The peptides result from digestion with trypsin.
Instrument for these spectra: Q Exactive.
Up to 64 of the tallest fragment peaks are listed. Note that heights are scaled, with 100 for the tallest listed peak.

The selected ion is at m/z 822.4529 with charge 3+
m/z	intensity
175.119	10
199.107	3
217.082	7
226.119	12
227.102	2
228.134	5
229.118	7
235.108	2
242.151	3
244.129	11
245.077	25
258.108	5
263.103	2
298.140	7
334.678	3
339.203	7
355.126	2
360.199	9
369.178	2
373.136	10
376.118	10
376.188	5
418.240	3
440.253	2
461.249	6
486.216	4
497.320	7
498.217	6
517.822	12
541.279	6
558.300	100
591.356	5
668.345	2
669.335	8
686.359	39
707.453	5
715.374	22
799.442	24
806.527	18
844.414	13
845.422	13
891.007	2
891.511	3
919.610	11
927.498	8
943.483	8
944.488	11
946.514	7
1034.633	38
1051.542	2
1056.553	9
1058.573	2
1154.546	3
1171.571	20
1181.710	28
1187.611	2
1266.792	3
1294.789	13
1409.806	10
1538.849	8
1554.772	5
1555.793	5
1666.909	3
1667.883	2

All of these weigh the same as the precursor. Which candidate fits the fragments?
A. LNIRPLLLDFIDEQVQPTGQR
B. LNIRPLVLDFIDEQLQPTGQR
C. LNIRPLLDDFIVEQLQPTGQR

B (LNIRPLVLDFIDEQLQPTGQR).

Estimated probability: 99%
What each peak is:
175.119  y1
199.107  PT internal
217.082  DE-CO internal
226.119  QP internal
228.134  b2
229.118  LD internal
235.108  DF-CO internal
242.151  QL internal
245.077  DE internal
258.108  EQ internal
263.103  DF internal
334.678  y6-H2O++
339.203  LQP internal
355.126  DEQ-H2O internal
360.199  y3
373.136  DEQ internal
376.188  LDF internal
440.253  LQPT internal
461.249  y4
497.320  b4
517.822  b9++
541.279  y5-NH3
558.300  y5
591.356  b10++
668.345  y6-H2O
669.335  y6-NH3
686.359  y6
707.453  b6
799.442  y7
806.527  b7
919.610  b8
927.498  y8
1034.633  b9
1056.553  y9
1154.546  y10-NH3
1171.571  y10
1181.710  b10
1266.792  a11
1294.789  b11
1409.806  b12
1538.849  b13
1666.909  b14
Another precursor seems to contribute: AATLPAASLLPEAAELVEPAEAATR/3 at m/z 821.44, with b3 244.129, y4 418.240, y7 715.374, y8 844.414, y9 943.483